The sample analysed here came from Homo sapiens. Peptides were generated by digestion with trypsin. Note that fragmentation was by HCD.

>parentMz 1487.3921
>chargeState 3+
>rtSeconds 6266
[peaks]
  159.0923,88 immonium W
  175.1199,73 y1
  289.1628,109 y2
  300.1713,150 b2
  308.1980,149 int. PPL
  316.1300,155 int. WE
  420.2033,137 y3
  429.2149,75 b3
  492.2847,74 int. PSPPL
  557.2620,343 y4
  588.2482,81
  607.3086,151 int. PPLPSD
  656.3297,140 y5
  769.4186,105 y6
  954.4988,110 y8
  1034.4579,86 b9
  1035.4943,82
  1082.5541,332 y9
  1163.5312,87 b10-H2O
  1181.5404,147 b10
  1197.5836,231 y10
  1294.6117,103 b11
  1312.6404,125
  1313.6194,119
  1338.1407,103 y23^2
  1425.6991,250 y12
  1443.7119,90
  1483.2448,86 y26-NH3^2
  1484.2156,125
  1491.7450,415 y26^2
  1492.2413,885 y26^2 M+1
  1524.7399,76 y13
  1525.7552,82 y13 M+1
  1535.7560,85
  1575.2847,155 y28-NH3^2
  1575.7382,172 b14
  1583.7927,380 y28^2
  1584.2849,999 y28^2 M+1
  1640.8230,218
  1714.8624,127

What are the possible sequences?
LWESMSTQAFLPSPPLPSDMLTYTELVLDDQGQLVHMNR
Confidence in the match: 99%
Close rivals: n/a

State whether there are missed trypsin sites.
Missed sites: 0.

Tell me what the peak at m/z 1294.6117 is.
You are looking at b11 at m/z 1294.6117, which corresponds to the first 11 residues (LWESMSTQAFL), charge 1+.

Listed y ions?
y1, y2, y3, y4, y5, y6, y8, y9, y10, y12, y13, y23, y26 and y28.